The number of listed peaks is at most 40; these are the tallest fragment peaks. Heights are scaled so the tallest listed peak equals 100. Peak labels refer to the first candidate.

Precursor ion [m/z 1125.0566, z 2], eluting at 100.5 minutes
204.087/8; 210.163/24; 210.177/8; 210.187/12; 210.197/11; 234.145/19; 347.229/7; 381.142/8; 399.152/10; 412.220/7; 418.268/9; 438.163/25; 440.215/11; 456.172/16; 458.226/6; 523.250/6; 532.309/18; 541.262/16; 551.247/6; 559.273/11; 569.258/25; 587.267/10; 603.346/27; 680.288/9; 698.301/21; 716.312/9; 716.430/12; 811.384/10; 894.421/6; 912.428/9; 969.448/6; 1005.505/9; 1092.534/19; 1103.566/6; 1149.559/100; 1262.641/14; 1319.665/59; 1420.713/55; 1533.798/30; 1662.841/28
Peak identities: 234.145 y2 +SK, 347.229 y3 +L, 418.268 y4 +A, 532.309 y5 +N, 603.346 y6 +A, 716.430 y7 +I, 1005.505 y9 +C[Carbamidomethyl]E, 1092.534 y10 +S, 1149.559 y11 +G, 1262.641 y12 +I, 1319.665 y13 +G, 1420.713 y14 +T, 1533.798 y15 +L, 1662.841 y16 +E, 587.267 b6, 716.312 b7 +E, 399.152 b4-H2O, 456.172 b5-H2O, 569.258 b6-H2O, 698.301 b7-H2O, 811.384 b8-H2O, 912.428 b9-H2O, 969.448 b10-H2O, 559.273 a6
Possible peptides:
- EEGTGIELTGIGSC[Carbamidomethyl]EIANALSK	0.99
Modifications: carbamidomethylation on C14; Calculated mass: 2248.0893 Da; Backbone bonds with an ion: 14 of 21; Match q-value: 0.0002; From protein: Pregnancy zone protein (Pzp, Q61838); Observed mass: 2248.099 Da

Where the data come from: Sample organism: Mus musculus. Experimental condition: material: cerebrospinal fluid. The proteins were cleaved with trypsin. These are HCD spectra acquired on Q Exactive HF.